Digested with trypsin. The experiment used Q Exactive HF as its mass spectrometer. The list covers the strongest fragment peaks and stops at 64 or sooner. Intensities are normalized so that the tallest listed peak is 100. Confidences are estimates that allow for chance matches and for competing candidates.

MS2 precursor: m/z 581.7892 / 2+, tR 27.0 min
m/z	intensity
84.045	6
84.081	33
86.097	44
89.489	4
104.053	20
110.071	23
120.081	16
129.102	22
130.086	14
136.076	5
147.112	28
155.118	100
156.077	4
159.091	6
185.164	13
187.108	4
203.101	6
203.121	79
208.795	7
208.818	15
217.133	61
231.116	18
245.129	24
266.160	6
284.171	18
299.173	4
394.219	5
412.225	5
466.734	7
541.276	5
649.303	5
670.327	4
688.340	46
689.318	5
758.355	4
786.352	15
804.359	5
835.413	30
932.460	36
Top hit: VMPFFEQHK (99%)
Modified residues: none | Elemental formula: C55H79N13O13S | Calculated monoisotopic mass: 1161.5641 Da | Error: -0.2 ppm | Matched intensity: 69% | Backbone bonds with an ion: 7 of 8 | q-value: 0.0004 | Measured neutral mass: 1161.564 Da
Interpreted peaks:
84.05 immonium E-H2O
84.08 immonium K-NH3
104.05 immonium M
110.07 immonium H
120.08 immonium F
129.10 y1-H2O
130.09 y1-NH3
147.11 y1
203.12 a2
217.13 PF-CO internal
231.12 b2
245.13 PF internal
266.16 y2-H2O
284.17 y2
394.22 y3-H2O
412.23 y3
466.73 y7++
541.28 y4
670.33 y5-H2O
688.34 y5
786.35 PFFEQH internal
835.41 y6
932.46 y7